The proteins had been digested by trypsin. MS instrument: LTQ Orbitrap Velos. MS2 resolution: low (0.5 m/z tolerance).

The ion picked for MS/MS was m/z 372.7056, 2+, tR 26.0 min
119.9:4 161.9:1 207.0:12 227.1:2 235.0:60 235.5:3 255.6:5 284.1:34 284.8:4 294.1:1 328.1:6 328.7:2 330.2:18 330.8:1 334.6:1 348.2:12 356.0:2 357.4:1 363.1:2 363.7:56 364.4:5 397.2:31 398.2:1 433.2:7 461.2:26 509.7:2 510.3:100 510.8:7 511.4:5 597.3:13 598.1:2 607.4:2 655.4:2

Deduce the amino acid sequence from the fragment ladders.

The precursor m/z of 372.7056 at charge 2+ translates to a neutral mass of 743.397 Da.

The y series is read from the C-terminus and starts from water plus a proton (19.018):
y2 227.1: +208.1 = maybe A + H; order not shown
y3 284.1: +57.0 = G
y4 397.2: +113.1 = L/I
y5 510.3: +113.1 = L/I
y6 597.3: +87.0 = S
From the final y ion to the full peptide (MH+): 147.1 = F

The b ions, taken from the N-terminus, build up from a proton (1.007):
b? 235.0: +234.0 = an unassigned stretch
b? 348.2: +113.2 = L/I
b? 461.2: +113.0 = L/I
b? 655.4: +194.2 = maybe G + H, or P + P; order not shown
What is left from the last b ion to MH+ less water: 71.0 = A

Given the precursor mass, the b ion at 655.4 and the y ion at 227.1 break bonds that are 137.1 apart: H

This spectrum was matched to FSLLGHA, which has a computed mass of 743.397 Da. Caveat: nothing in these steps tells L from I.

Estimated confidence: 99%
Marked peaks: 207.0 -> a2; 227.1 -> y2; 235.0 -> b2; 255.6 -> y5(2+); 284.1 -> y3; 328.1 -> b6(2+); 330.2 -> b3-H2O; 348.2 -> b3; 363.7 -> precursor-H2O(2+); 397.2 -> y4; 398.2 -> y4+i; 433.2 -> a4; 461.2 -> b4; 510.3 -> y5; 597.3 -> y6; 655.4 -> b6